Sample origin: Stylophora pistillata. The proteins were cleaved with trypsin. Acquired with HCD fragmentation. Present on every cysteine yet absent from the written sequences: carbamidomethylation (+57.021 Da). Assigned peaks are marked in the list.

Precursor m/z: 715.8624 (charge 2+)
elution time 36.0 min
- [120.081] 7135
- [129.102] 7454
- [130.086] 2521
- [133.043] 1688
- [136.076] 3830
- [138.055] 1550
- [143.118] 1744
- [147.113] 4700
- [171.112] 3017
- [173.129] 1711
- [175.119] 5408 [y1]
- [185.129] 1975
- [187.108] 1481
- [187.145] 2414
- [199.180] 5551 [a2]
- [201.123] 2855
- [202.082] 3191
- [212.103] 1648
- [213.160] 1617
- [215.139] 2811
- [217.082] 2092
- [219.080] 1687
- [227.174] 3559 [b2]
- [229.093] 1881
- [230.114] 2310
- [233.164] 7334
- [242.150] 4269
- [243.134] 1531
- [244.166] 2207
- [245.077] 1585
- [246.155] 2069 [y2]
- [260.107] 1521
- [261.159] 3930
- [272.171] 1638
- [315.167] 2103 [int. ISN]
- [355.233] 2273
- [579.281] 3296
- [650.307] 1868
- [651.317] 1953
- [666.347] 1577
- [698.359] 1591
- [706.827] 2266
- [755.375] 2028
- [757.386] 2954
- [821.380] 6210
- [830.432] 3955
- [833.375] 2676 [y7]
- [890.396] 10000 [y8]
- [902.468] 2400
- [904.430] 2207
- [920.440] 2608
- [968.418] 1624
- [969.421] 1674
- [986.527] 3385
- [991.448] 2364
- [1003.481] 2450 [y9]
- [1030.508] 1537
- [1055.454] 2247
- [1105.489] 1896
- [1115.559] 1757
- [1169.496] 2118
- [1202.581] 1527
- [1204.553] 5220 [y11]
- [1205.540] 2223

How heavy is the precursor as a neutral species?
Evaluating 2 × (m/z − 1.00728) gives 1429.710 Da.

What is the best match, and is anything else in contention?
1) LISNLGSEQQDAR: 0.99
Likely interfering peptide: LFNSM[+15.9949]GNAGEM[+15.9949]VK, 2+, precursor 715.33. Ions: y1 147.113, b2 261.159, y5 579.281, y8 821.380, y9 968.418, y10 1055.454, y11 1169.496